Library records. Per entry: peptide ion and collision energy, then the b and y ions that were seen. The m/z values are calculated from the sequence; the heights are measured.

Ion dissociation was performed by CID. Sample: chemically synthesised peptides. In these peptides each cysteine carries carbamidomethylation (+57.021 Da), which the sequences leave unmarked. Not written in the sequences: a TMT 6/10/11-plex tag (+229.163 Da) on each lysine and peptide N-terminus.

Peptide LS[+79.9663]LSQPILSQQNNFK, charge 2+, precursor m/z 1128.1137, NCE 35
343.25 4 b1
376.28 8 y1
510.25 2 b2
523.34 7 y2
623.34 5 b3
637.39 7 y3
709.40 3 y10++
710.37 4 b4
751.43 9 y4
773.43 2 y11++
838.43 16 b5
879.49 10 y5
935.48 2 b6
1007.55 12 y6
1048.56 11 b7
1094.58 40 y7
1161.65 9 b8
1207.66 29 y8
1248.68 1 b9
1320.75 3 y9
1376.74 2 b10
1417.80 100 y10
1504.80 3 b11
1545.86 13 y11
1618.84 1 b12
1632.89 17 y12
1732.88 1 b13
1745.97 11 y13
1879.95 2 b14
1912.97 2 y14

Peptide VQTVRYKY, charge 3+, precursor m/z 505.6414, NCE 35
182.08 9 y1
329.24 30 b1
351.70 3 y3++
407.26 56 b5++
429.76 9 y4++
457.30 43 b2
479.29 24 y5++
488.79 19 b6++
529.81 16 y6++
539.34 67 y2
558.34 76 b3
593.84 71 y7++
657.41 44 b4
667.42 14 b7++
702.40 100 y3
813.51 2 b5
957.57 1 y5
976.58 1 b6
1058.62 2 y6
1186.68 2 y7

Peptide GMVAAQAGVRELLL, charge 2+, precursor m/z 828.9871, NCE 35
287.19 6 b1
400.26 4 y7++
418.23 19 b2
499.80 8 y9++
517.30 17 b3
585.83 15 b10++
588.34 21 b4
620.37 6 y12++
643.41 8 y5
650.36 28 b11++
659.37 15 b5
685.89 4 y13++
706.90 58 b12++
742.48 6 y6
763.44 100 b13++
787.43 23 b6
799.50 17 y7
858.47 9 b7
870.54 13 y8
915.49 11 b8
998.60 9 y9
1014.56 11 b9
1069.64 21 y10
1140.67 26 y11
1239.74 15 y12
1370.78 6 y13

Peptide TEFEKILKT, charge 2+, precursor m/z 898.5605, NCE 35
331.22 2 b1
460.26 8 b2
477.32 11 y2
530.88 8 y5++
547.32 3 b5++
590.41 12 y3
595.40 1 y6++
603.86 5 b6++
607.33 4 b3
660.40 7 b7++
668.93 15 y7++
703.49 8 y4
733.46 6 y8++
736.37 11 b4
839.03 100 b8++
1060.75 13 y5
1093.63 15 b5
1189.79 5 y6
1206.71 15 b6
1319.80 17 b7
1336.86 16 y7
1465.90 4 y8

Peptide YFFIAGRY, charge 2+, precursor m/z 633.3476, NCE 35
338.18 1 y2
393.23 26 b1
395.20 4 y3
466.24 9 y4
540.30 20 b2
542.81 100 b7++
579.32 11 y5
687.37 43 b3
726.39 21 y6
800.45 50 b4
871.49 37 b5
873.46 50 y7
928.51 17 b6

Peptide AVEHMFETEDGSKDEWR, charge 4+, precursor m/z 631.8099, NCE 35
301.21 5 b1
361.20 34 y2
399.21 47 b5++
400.28 25 b2
481.77 1 y5++
484.57 3 y10+++
490.24 16 y3
525.28 4 y6++
527.58 1 y11+++
529.32 67 b3
537.27 34 b7++
553.79 69 y7++
576.61 3 y12+++
587.79 5 b8++
605.27 16 y4
611.31 48 y8++
620.29 11 y13+++
640.66 3 b13+++
652.31 7 b9++
665.97 1 y14+++
666.38 71 b4
675.83 14 y9++
708.99 1 y15+++
709.83 32 b10++
726.35 48 y10++
738.34 3 b11++
742.01 1 y16+++
781.85 15 b12++
784.04 7 b16+++
790.87 69 y11++
797.42 10 b5
864.41 100 y12++
929.93 49 y13++
944.49 3 b6
962.53 3 y5
1106.58 3 y7

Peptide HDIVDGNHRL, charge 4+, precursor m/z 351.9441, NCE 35
132.10 4 y1
184.12 19 b1++
213.13 11 y3++
241.63 35 b2++
270.16 4 y4++
288.20 7 y2
298.67 61 y5++
308.51 6 y8+++
346.85 7 y9+++
356.18 6 y6++
367.23 19 b1
373.19 2 b8+++
405.71 100 y7++
425.26 44 y3
433.73 9 b6++
462.26 24 y8++
482.26 24 b2
490.75 2 b7++
519.77 19 y9++
595.34 7 b3
596.33 6 y5
694.41 4 b4
711.35 2 y6

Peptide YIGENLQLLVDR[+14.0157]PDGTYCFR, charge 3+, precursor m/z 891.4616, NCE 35
393.23 8 b1
482.22 1 y3
506.32 8 b2
508.22 1 y8++
563.34 4 b3
593.28 43 y9++
645.28 2 y4
650.79 1 y10++
692.38 8 b4
700.32 1 y11++
746.33 1 y5
756.87 1 y12++
803.35 66 y6
806.42 16 b5
813.41 1 y13++
829.48 7 b12++
877.44 4 y14++
878.00 3 b13++
918.38 3 y7
919.51 7 b6
933.98 2 y15++
935.52 100 b14++
991.00 9 y16++
1014.55 2 b16++
1015.43 19 y8
1047.57 10 b7
1055.52 2 y17++
1084.03 17 y18++
1096.08 4 b17++
1140.58 21 y19++
1160.65 6 b8
1176.10 6 b18++
1185.55 3 y9
1249.63 8 b19++
1273.74 5 b9
1372.80 2 b10
1487.83 16 b11